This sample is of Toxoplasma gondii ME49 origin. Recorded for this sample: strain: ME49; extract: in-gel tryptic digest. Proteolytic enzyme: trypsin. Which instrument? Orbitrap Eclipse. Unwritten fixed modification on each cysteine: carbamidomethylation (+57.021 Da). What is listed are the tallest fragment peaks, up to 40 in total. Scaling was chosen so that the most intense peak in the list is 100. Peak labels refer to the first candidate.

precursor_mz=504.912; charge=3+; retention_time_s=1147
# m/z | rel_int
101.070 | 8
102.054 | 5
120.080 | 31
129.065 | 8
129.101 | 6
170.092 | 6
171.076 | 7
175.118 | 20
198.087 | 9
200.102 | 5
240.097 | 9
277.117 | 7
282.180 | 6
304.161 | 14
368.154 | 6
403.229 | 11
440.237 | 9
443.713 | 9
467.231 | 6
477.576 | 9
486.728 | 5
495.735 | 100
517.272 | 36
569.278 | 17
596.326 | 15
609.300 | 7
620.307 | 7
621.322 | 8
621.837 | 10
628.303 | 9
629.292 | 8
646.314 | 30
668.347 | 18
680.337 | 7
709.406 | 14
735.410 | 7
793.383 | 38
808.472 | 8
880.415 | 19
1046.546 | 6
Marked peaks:
ion	m/z
y1 +R	175.118
y3 +QH	440.237
y4 +E	569.278
y5 +V	668.347
y7(2+) +AM[Oxidation]	443.713
b2-17	240.097
b3-17	368.154
b5-18	609.300
b6-18	680.337
a1	101.070
immonium E	102.054
Top hit: QQQLEAM[Oxidation]VEQHR - 90%
Modifications: oxidation on M7
Molecular formula: C61H101N21O22S
Calculated mass: 1511.7151 Da
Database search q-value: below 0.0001
Stretches of unproven order: Q1-E5, A6-M7, Q10-H11
Further peaks fit a co-eluting peptide: QSFENVER (2+, m/z 504.74): y2 304.161, y3 403.229, y4 517.272, y5 646.314, y6 793.383, y7 880.415